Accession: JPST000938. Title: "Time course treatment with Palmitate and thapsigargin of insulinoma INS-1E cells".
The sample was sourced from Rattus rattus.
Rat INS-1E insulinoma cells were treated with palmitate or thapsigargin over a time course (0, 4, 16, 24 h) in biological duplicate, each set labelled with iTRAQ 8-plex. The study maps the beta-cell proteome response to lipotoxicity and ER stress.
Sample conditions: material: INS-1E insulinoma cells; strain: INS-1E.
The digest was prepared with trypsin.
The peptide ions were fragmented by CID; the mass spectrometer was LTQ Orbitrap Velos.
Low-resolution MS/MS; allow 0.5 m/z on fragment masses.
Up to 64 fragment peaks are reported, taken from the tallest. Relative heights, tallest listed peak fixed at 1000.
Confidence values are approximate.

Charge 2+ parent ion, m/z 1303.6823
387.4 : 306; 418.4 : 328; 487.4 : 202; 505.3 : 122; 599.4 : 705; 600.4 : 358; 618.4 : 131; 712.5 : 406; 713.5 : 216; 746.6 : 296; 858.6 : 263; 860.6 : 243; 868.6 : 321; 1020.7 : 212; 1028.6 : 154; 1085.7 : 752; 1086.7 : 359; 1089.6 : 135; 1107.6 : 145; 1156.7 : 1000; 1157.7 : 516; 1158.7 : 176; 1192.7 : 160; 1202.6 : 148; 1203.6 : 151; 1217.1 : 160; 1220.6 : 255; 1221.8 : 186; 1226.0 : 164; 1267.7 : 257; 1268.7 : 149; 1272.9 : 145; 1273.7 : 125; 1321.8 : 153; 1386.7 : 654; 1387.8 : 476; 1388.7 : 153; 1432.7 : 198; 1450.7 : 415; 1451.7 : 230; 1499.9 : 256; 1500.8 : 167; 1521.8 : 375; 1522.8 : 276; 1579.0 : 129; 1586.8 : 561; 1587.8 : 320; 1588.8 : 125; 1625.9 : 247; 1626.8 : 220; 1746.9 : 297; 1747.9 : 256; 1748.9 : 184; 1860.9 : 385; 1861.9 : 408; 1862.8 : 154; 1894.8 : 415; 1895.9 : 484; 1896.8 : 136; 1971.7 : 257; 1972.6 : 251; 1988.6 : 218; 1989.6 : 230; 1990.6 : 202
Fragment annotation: 387.4 (y3 +VLR); 599.4 (y5 +PD); 712.5 (y6 +L); 868.6 (y8 +GV); 1028.6 (y9 +C[Carbamidomethyl]); 1085.7 (y10 +G); 1156.7 (y11 +A); 1386.7 (y13 +TE); 1499.9 (y14 +L); 1586.8 (y15 +S); 1746.9 (y16 +C[Carbamidomethyl]); 1860.9 (y17 +N); 418.4 (b1 +[iTRAQ8plex]-L); 505.3 (b2 +S); 618.4 (b3 +L); 746.6 (b4 +Q); 860.6 (b5 +N); 1020.7 (b6 +C[Carbamidomethyl]); 1107.6 (b7 +S); 1220.6 (b8 +L); 1321.8 (b9 +T); 1450.7 (b10 +E); 1521.8 (b11 +A); 1579.0 (b12 +G); 1267.7 (y12-H2O); 487.4 (b2-H2O); 1089.6 (b7-H2O); 1202.6 (b8-H2O); 1203.6 (b8-NH3); 1432.7 (b10-H2O); 1192.7 (a8); 600.4 (y5 isotope); 713.5 (y6 isotope); 1086.7 (y10 isotope); 1157.7 (y11 isotope); 1221.8 (b8 isotope); 1387.8 (y13 isotope); 1451.7 (b10 isotope); 1500.8 (y14 isotope); 1522.8 (b11 isotope); 1587.8 (y15 isotope); 1747.9 (y16 isotope); 1861.9 (y17 isotope)
Match: [iTRAQ8plex]-LSLQNC[Carbamidomethyl]SLTEAGC[Carbamidomethyl]GVLPDVLR
Estimated confidence: very strong
Competing matches: nothing close
PTMs: an iTRAQ 8-plex tag on the N-terminus, carbamidomethylation on C6 and carbamidomethylation on C13; Error: -0.4 ppm; Protein: Ribonuclease inhibitor (Rnh1, P29315); Order not fixed by the main ion series: G14-V15, P17-D18, V19-R21